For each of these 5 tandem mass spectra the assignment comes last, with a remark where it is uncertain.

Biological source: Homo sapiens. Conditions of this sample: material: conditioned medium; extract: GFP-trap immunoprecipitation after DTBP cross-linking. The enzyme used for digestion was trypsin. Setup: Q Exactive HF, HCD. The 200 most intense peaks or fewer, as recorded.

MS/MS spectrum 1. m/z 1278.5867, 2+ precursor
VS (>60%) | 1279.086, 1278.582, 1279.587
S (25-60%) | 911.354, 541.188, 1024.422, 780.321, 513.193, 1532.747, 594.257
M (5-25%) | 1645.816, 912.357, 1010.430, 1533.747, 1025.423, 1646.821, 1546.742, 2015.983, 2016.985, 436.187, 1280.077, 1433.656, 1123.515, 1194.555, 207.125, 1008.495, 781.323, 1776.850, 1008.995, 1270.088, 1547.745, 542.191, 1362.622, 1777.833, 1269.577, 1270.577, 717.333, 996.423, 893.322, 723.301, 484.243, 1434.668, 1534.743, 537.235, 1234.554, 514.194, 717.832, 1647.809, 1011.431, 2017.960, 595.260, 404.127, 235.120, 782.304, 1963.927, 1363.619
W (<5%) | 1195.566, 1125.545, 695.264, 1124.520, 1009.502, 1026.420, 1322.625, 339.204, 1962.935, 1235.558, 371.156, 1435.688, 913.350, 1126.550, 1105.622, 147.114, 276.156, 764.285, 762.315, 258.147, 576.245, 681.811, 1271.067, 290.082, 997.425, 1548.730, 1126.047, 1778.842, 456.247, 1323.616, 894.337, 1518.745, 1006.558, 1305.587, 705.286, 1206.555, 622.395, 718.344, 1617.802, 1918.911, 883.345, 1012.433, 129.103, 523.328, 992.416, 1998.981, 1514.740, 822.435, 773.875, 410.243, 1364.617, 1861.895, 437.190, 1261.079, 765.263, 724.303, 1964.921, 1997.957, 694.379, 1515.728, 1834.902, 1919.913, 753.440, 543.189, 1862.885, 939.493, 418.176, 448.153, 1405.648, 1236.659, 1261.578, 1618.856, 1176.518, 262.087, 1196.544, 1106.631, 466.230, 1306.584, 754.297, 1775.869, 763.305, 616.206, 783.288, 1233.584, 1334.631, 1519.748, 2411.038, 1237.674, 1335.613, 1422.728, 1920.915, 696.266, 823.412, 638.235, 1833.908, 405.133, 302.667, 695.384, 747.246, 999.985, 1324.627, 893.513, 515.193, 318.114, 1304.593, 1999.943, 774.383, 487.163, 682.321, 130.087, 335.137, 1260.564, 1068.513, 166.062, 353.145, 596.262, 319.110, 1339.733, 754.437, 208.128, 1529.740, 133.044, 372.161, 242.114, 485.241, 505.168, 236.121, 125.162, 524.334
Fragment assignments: 147.11 y1 +K, 276.16 y2 +E, 436.19 y3 +C(cam), 537.24 y4 +T, 594.26 y5 +G, 723.30 y6 +E, 780.32 y7 +G, 911.35 y8 +M, 1010.43 y9 +V, 1123.52 y10 +L, 1194.56 y11 +A, 1322.63 y12 +Q, 1532.75 y14 +PL, 1861.90 y17 +SEL, 1918.91 y18 +G, 2015.98 y19 +P, 1008.50 y19++, 1125.55 y21++ +PH, 404.13 b3 +C(pyrocam)YP, 541.19 b4 +H, 638.24 b5 +P, 695.26 b6 +G, 782.30 b7 +S, 1024.42 b9 +EL, 1234.55 b11 +PL, 1362.62 b12 +Q, 681.81 b12++, 1433.66 b13 +A, 717.33 b13++, 1546.74 b14 +L, 773.88 b14++, 1645.82 b15 +V, 823.41 b15++, 1776.85 b16 +M, 1962.94 b18 +GE, 129.10 y1-H2O, 130.09 y1-NH3, 258.15 y2-H2O, 418.18 y3-H2O, 576.25 y5-H2O, 705.29 y6-H2O, 762.32 y7-H2O, 894.34 y8-NH3, 992.42 y9-H2O, 1304.59 y12-H2O, 1305.59 y12-NH3, 1514.74 y14-H2O, 1997.96 y19-H2O, 999.99 y19-NH3++, 1068.51 y20-NH3++, 764.29 b7-H2O, 893.32 b8-H2O, 513.19 a4, 754.30 a7, 996.42 a9, 1334.63 a12, 1518.75 a14, 1269.58 p-H2O++, 1278.58 p++, 207.13 int. PH-CO, 235.12 int. PH, 242.11 int. PGS, 262.09 int. TC(cam), 290.08 int. C(cam)E, 318.11 int. MGE, 319.11 int. GTC(cam), 339.20 int. PLQ, 371.16 int. PGSE, 410.24 int. PLQA, 448.15 int. EGTC(cam), 484.24 int. PGSEL, 523.33 int. PLQAL, 622.40 int. PLQALV, 133.04 C(cam) immonium, 208.13 int. PH-CO isotope, 236.12 int. PH isotope, 372.16 int. PGSE isotope, 405.13 b3 isotope, 437.19 y3 isotope, 514.19 a4 isotope, 515.19 a4 2nd isotope, 524.33 int. PLQAL isotope, 542.19 b4 isotope, 595.26 y5 isotope, 596.26 y5 2nd isotope, 696.27 b6 isotope, 717.83 b13++ isotope, 724.30 y6 isotope, 774.38 b14++ isotope, 781.32 y7 isotope, 912.36 y8 isotope, 997.43 a9 isotope, 1009.00 y19++ isotope, 1009.50 y19++ 2nd isotope, 1011.43 y9 isotope, 1012.43 y9 2nd isotope, 1025.42 b9 isotope, 1026.42 b9 2nd isotope, 1124.52 y10 isotope, 1126.05 y21++ isotope, 1126.55 y21++ 2nd isotope, 1195.57 y11 isotope, 1235.56 b11 isotope, 1270.09 p-H2O++ isotope, 1279.09 p++ isotope, 1279.59 p++ 2nd isotope, 1306.58 y12-NH3 isotope, 1363.62 b12 isotope, 1364.62 b12 2nd isotope, 1434.67 b13 isotope, 1519.75 a14 isotope, 1533.75 y14 isotope, 1534.74 y14 2nd isotope, 1547.75 b14 isotope, 1646.82 b15 isotope, 1862.89 y17 isotope, 1919.91 y18 isotope, 1920.92 y18 2nd isotope, 1963.93 b18 isotope, 1964.92 b18 2nd isotope, 2016.99 y19 isotope
Top hit: C(pyrocam)YPHPGSELPLQALVMGEGTC(cam)EK, probability 75%

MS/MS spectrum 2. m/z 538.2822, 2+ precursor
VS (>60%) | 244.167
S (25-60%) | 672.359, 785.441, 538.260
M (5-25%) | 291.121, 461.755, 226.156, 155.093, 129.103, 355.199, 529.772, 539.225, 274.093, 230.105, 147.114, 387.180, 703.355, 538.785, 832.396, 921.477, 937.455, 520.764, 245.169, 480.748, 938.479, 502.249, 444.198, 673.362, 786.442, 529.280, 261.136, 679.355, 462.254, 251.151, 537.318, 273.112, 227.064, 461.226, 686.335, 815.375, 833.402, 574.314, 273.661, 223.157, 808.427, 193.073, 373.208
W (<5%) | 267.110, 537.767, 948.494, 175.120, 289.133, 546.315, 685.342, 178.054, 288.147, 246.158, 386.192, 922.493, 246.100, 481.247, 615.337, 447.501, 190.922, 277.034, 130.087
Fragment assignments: -
Top hit: unidentified

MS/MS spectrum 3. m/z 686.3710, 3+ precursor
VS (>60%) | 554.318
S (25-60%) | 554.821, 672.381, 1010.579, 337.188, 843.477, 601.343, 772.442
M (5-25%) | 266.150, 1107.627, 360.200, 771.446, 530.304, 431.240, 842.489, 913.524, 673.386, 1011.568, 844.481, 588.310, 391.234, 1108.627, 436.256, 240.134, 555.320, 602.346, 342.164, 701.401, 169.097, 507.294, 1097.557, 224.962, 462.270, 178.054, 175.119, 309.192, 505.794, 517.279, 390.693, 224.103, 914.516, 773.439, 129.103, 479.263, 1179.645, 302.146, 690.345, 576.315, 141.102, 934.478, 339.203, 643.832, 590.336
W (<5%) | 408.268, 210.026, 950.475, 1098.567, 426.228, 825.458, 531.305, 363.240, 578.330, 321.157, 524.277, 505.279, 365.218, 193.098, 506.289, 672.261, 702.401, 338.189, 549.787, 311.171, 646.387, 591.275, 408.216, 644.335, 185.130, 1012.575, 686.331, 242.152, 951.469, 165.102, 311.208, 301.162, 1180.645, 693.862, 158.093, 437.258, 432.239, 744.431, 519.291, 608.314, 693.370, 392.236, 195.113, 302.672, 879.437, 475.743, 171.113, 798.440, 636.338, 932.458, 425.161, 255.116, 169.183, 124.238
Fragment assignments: 175.12 y1 +R, 360.20 y4 +GGA, 431.24 y5 +A, 530.30 y6 +V, 601.34 y7 +A, 672.38 y8 +A, 771.45 y9 +V, 842.49 y10 +A, 913.52 y11 +A, 1010.58 y12 +P, 505.79 y12++, 1107.63 y13 +P, 554.32 y13++, 744.43 y17++, 185.13 b2 +LA, 879.44 b9, 950.48 b10 +A, 158.09 y1-NH3, 825.46 y10-NH3, 932.46 b10-H2O, 141.10 int. AP-CO, 169.10 int. AP, 171.11 int. VA, 195.11 int. PP, 240.13 int. PAA, 242.15 int. AAV, 266.15 int. APP, 337.19 int. APPA, 339.20 int. PAAV, 365.22 int. PVAP, 436.26 int. PPAAV, 462.27 int. PVAPP, 507.29 int. PPAAVA, 338.19 int. APPA isotope, 432.24 y5 isotope, 437.26 int. PPAAV isotope, 531.31 y6 isotope, 554.82 y13++ isotope, 555.32 y13++ 2nd isotope, 602.35 y7 isotope, 673.39 y8 isotope, 1108.63 y13 isotope
Top hit: LAAC(cam)GPP(ox)PVAPPAAVAAVAGGAR, probability 35%; LAAC(cam)GPPP(ox)VAPPAAVAAVAGGAR, probability 20%; LAAC(cam)GP(ox)PPVAPPAAVAAVAGGAR, probability 15%
The site of the modification is ambiguous.

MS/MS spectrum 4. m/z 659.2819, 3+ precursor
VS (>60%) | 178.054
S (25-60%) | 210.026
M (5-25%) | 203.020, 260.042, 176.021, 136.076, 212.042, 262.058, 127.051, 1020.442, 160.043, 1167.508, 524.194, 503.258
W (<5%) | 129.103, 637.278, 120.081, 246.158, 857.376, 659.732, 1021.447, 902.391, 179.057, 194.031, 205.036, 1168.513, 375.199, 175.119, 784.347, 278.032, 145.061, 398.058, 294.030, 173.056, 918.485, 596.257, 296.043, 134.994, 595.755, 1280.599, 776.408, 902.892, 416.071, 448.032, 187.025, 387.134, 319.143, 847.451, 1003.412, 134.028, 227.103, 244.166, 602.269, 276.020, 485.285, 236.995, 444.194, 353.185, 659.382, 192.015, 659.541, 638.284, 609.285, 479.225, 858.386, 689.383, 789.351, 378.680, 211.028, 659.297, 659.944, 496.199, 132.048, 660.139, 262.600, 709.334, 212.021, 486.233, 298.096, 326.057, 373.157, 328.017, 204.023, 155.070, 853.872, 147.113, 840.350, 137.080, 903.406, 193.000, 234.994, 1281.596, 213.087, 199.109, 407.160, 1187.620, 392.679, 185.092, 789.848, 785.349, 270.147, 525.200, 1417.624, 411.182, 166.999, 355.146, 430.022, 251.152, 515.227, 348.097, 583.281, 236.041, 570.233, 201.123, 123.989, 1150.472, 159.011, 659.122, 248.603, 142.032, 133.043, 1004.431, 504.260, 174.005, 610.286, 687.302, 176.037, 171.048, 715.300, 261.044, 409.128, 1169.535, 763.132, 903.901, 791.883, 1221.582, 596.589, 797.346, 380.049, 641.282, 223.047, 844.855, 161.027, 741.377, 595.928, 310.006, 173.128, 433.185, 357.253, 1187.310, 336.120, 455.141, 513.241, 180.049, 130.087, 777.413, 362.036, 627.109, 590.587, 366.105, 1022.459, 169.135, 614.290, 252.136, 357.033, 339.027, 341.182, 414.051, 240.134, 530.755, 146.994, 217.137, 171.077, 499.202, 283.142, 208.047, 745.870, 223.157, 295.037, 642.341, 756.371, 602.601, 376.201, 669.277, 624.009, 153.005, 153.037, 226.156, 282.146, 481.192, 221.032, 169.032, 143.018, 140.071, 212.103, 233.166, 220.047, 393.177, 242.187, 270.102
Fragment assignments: 175.12 y1 +R, 246.16 y2 +A, 375.20 y3 +E, 503.26 y4 +Q, 252.14 y4++, 857.38 y7 +N(-nh3)EQ, 1020.44 y8 +Y, 1167.51 y9 +F, 1280.60 y10 +L, 709.33 y11++ +H, 789.35 y12++ +C(cam), 853.87 y13++ +E, 902.39 y14++ +P, 173.06 b2 +GD, 486.23 y4-NH3, 614.29 y5-NH3, 840.35 y7-NH3, 1003.41 y8-NH3, 1150.47 y9-NH3, 844.86 y13-H2O++, 145.06 a2, 120.08 F immonium, 133.04 C(cam) immonium, 136.08 Y immonium, 137.08 Y immonium isotope, 376.20 y3 isotope, 504.26 y4 isotope, 789.85 y12++ isotope, 858.39 y7 isotope, 902.89 y14++ isotope, 1021.45 y8 isotope, 1022.46 y8 2nd isotope, 1168.51 y9 isotope, 1281.60 y10 isotope
Top hit: GDPEC(cam)HLFYN(-nh3)EQQEAR, probability 40%; GDPEC(cam)HLFYNEQ(-nh3)QEAR, probability 30%
The site of the modification is ambiguous.

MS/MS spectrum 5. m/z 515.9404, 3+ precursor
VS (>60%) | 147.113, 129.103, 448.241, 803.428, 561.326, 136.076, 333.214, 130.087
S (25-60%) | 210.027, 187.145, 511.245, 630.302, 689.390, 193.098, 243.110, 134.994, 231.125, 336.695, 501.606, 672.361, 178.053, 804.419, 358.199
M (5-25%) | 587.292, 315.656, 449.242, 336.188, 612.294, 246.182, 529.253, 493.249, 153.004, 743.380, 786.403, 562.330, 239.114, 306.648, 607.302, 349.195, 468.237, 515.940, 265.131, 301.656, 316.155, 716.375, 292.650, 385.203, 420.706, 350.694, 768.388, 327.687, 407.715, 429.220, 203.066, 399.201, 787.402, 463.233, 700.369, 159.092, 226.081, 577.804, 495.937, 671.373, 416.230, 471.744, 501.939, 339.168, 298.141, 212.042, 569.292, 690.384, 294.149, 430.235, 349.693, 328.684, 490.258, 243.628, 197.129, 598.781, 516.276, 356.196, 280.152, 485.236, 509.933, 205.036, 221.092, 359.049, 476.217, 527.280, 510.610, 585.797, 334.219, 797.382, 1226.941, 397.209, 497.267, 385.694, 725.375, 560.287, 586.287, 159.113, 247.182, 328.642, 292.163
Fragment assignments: 147.11 y1 +K, 246.18 y2 +V, 333.21 y3 +S, 448.24 y4 +D, 561.33 y5 +I, 689.39 y6 +Q, 803.43 y7 +N, 529.25 b4, 265.13 b4++, 630.30 b5 +T, 315.66 b5++, 743.38 b6 +L, 429.22 b7++ +N, 493.25 b8++ +Q, 607.30 b10++ +ID, 129.10 y1-H2O, 130.09 y1-NH3, 430.24 y4-H2O, 671.37 y6-H2O, 672.36 y6-NH3, 336.19 y6-H2O++, 786.40 y7-NH3, 511.25 b4-H2O, 612.29 b5-H2O, 306.65 b5-H2O++, 725.38 b6-H2O, 420.71 b7-NH3++, 509.93 p-H2O+++, 515.94 p+++, 203.07 int. DS, 239.11 int. HT, 243.11 int. NQ, 356.20 int. LNQ, 136.08 Y immonium, 316.16 b5++ isotope, 334.22 y3 isotope, 449.24 y4 isotope, 516.28 p+++ isotope, 562.33 y5 isotope, 787.40 y7-NH3 isotope
Top hit: (carb)-GYKHTLNQIDSVK, probability 90%
Calculated mass: 1544.7947 Da
Residues whose order the peaks leave open: G1-H4